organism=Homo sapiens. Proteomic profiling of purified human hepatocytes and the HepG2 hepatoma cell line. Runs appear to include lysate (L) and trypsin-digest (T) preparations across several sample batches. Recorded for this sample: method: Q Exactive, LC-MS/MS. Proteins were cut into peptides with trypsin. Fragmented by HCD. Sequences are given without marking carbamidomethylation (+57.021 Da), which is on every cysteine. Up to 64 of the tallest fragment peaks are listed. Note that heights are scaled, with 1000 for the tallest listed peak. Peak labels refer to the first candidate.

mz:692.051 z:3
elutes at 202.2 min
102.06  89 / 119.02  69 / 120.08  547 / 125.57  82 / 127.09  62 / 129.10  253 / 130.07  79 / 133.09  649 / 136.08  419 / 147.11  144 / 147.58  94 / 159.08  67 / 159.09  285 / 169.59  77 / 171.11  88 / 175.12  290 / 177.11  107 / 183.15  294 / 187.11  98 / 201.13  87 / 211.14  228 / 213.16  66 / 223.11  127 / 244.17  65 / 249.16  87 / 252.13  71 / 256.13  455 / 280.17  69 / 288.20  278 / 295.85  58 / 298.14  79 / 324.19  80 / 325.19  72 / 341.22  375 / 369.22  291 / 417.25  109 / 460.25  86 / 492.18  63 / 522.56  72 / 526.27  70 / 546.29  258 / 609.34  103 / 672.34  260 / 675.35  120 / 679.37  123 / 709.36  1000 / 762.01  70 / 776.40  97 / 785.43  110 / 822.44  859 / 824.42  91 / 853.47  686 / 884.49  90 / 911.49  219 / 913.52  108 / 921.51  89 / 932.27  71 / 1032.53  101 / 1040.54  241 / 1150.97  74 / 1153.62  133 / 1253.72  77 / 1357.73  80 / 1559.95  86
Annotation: 175.12 = y1; 288.20 = y2; 417.25 = y3; 546.29 = y4; 709.36 = y5; 822.44 = y6; 921.51 = y7; 1357.73 = y11; 679.37 = y11²⁺; 853.47 = y15²⁺; 159.08 = b2; 256.13 = b3; 369.22 = b4; 911.49 = b10; 1040.54 = b11; 1153.62 = b12; 341.22 = a4; 183.15 = internal PL-CO; 211.14 = internal PL; 213.16 = internal IV; 102.06 = E immonium; 136.08 = Y immonium
ID: TGPLPPGPPPEIVIYQ[Deamidated]ELR (prob. 99%)
Formula: C97H152N22O28 | Calculated monoisotopic mass: 2073.1146 Da | Intensity explained: 56% | Source protein: Prostaglandin reductase 1 (PTGR1, Q14914) | Residues: 248-266 | Protein's organism: Homo sapiens | Observed mass: 2073.131 Da